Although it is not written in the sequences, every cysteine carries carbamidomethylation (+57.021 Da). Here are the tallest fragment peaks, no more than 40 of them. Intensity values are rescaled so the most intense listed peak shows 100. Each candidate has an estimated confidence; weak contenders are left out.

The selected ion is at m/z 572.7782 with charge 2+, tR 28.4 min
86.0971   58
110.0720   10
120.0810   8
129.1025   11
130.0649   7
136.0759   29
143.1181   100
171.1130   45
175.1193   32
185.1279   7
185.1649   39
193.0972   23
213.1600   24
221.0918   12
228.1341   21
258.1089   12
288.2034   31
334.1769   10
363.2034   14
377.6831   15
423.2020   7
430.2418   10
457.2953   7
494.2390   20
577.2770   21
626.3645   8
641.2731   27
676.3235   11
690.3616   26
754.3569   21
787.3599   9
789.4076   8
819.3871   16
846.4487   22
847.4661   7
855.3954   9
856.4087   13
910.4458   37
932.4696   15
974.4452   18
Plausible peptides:
- AVGYLM(ox)ATM(ox)R, near certain
Modified residues: oxidation on M6 and oxidation on M9 | Molecular formula: C48H81N13O15S2 | Theoretical neutral mass: 1143.5417 Da | Share of listed intensity explained: 65% | Cleavages seen: 7 of 9 | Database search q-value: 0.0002 | Protein's organism: Frankia alni | Measured neutral mass: 1143.542 Da
Peak identities:
* 86.0971 = immonium L/I
* 136.0759 = immonium Y
* 143.1181 = a2
* 171.1130 = b2
* 175.1193 = y1
* 193.0972 = GY-CO internal
* 221.0918 = GY internal
* 228.1341 = b3
* 334.1769 = GYL internal
* 377.6831 = y6^2+
* 423.2020 = y3
* 430.2418 = y4-CH4SO
* 494.2390 = y4
* 577.2770 = y5-CH4SO
* 641.2731 = y5
* 690.3616 = y6-CH4SO
* 754.3569 = y6
* 910.4458 = y8-CH4SO
* 974.4452 = y8

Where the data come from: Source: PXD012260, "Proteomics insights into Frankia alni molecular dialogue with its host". The sample was sourced from Frankia alni ACN14a. Sample conditions: strain: ACN14a. Proteins were digested with trypsin. Which instrument? Q Exactive.